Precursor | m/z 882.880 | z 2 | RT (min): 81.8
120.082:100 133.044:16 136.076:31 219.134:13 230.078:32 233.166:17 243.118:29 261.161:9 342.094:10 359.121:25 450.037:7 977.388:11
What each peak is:
| m/z | ion |
|---|---|
| 120.082 | immonium F |
| 133.044 | immonium C(cam) |
| 136.076 | immonium Y |
| 219.134 | y2+ |
| 230.078 | b2+ |
| 233.166 | int(FL-CO) |
| 261.161 | int(FL) |
| 342.094 | b3-NH3+ |
| 359.121 | b3+ |
| 977.388 | b8+ |
Candidate: DNEVDFQEYC(+57.02)VFLS, fairly confident
Molecular formula: C78H109N17O28S; Share of listed intensity explained: 88%; Bonds covered: 4 of 13; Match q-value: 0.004; Source protein: Protein S100 (S100A4, F6UF75); Location: 67-80; Observed mass: 1763.745 Da; Peptide ends: one end was not made by the enzyme; Stretches of unproven order: D1-N2, V4-E8, Y9-F12, L13-S14

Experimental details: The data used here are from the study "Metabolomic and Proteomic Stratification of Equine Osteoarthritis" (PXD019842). Sample source (organism): Equus caballus. Recorded for this sample: material: synovial fluid; extract: ProteoMiner depleted. Protease used: trypsin. Note that the instrument was Q Exactive.